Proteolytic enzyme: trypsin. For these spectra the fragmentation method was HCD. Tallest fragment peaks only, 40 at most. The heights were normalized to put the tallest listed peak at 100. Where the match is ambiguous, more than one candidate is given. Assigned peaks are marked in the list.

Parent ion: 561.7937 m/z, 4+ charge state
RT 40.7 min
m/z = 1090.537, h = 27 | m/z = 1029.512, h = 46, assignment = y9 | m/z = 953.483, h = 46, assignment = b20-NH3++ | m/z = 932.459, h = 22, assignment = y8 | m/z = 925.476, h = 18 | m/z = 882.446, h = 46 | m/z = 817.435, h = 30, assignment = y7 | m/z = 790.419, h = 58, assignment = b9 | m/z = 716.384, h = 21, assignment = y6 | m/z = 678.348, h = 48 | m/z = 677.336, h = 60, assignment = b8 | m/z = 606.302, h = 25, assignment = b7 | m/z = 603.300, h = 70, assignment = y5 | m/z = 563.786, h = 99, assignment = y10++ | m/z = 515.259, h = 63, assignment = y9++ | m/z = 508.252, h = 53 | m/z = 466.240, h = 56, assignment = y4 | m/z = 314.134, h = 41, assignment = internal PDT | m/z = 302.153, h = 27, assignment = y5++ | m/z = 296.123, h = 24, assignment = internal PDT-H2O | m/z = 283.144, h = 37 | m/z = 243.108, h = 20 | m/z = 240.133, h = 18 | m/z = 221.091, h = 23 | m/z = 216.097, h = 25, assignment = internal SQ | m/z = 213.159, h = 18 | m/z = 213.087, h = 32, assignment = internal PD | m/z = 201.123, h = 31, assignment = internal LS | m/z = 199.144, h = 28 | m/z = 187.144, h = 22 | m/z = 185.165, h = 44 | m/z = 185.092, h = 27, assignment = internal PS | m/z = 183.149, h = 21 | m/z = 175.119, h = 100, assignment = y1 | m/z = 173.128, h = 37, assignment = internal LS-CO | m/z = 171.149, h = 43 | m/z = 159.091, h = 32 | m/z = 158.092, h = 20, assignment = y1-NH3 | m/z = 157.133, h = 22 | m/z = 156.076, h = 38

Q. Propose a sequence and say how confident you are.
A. GGGPSHLAILSQPPDTIHGSFR (confident, 99%)

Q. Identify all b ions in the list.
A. b7, b8 and b9.